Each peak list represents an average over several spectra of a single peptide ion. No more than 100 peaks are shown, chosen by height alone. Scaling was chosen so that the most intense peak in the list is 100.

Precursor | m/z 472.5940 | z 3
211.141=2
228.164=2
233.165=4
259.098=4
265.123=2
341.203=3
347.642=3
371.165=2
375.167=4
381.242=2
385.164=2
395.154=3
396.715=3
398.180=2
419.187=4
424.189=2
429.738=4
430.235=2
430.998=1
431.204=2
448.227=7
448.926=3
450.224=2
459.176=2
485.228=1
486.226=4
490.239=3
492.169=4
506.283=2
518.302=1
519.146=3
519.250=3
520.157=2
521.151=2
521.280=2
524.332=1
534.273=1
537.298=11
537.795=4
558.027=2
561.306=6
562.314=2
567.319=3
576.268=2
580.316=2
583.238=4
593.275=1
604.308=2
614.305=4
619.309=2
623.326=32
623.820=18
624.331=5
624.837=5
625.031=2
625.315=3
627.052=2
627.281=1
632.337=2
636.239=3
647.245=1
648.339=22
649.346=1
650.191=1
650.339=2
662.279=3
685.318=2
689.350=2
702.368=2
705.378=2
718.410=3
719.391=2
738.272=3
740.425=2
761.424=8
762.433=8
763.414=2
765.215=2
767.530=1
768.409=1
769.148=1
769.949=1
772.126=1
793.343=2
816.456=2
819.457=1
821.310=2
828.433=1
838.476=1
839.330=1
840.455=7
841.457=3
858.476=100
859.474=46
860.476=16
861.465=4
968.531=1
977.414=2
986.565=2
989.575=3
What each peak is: 448.227 = y3 +LC[Carbamidomethyl]R, 561.306 = y4 +I, 648.339 = y5 +S, 761.424 = y6 +L, 858.476 = y7 +P, 429.738 = y7^2, 986.565 = y8 +K, 537.298 = y9^2 +S, 623.326 = y11^2 +GD, 768.409 = b8, 968.531 = b10 +SI, 431.204 = y3-NH3, 840.455 = y7-H2O, 614.305 = y11-H2O^2, 740.425 = a8, 211.141 = int PL, 524.332 = int PLSIL, 430.235 = y7^2 13C, 537.795 = y9^2 13C, 562.314 = y4 13C, 623.820 = y11^2 13C, 624.331 = y11^2 13C2, 624.837 = y11^2 13C3, 649.346 = y5 13C, 762.433 = y6 13C, 841.457 = y7-H2O 13C, 859.474 = y7 13C, 860.476 = y7 13C2, 861.465 = y7 13C3
Call: GIGDSKPLSILC[Carbamidomethyl]R - 99%
PTMs: carbamidomethylation on C12
Chemical formula: C60H106N18O19S
Calculated monoisotopic mass: 1414.7602 Da
Backbone bonds with an ion: 8 of 12
Order taken from the database: G1-I2, G3-D4, L11-R13

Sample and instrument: The material is from Zea mays. The peptide ions were fragmented by CID.